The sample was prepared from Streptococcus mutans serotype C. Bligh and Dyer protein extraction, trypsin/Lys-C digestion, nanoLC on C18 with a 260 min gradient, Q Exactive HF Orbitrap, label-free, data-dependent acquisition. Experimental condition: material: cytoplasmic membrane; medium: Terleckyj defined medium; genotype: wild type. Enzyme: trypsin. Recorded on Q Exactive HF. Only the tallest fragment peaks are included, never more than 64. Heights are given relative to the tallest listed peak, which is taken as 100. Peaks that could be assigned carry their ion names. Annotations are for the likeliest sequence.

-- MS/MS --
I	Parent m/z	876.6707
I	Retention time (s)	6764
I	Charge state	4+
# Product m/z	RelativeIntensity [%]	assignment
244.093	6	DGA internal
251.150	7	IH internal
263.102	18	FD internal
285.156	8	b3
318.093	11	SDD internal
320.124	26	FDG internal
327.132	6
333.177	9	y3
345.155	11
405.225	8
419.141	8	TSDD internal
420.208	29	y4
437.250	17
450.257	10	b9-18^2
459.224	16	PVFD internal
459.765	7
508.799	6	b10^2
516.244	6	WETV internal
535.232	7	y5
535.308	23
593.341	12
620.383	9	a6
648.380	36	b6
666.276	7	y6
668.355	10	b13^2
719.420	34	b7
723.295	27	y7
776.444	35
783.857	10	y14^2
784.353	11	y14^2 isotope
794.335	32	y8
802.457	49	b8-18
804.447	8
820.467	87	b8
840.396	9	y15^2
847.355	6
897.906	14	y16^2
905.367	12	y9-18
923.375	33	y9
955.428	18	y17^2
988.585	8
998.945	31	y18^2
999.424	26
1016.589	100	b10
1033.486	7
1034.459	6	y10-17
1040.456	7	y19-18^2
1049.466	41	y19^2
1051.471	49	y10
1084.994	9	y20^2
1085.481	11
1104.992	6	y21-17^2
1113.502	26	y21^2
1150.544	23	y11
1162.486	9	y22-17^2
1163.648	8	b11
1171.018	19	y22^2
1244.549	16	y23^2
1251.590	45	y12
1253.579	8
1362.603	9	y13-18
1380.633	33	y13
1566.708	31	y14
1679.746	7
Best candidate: NLGIHIATPVFDGATSDDLWETVKEAGMDSDAK (99%)
PTMs: none
Error: -0.7 ppm
Matched intensity: 84%
Backbone bonds with an ion: 25 of 32
Neutral mass: 3502.654 Da
Order not fixed by the main ion series: N1-G3, I4-I6, P9-V10, D31-K33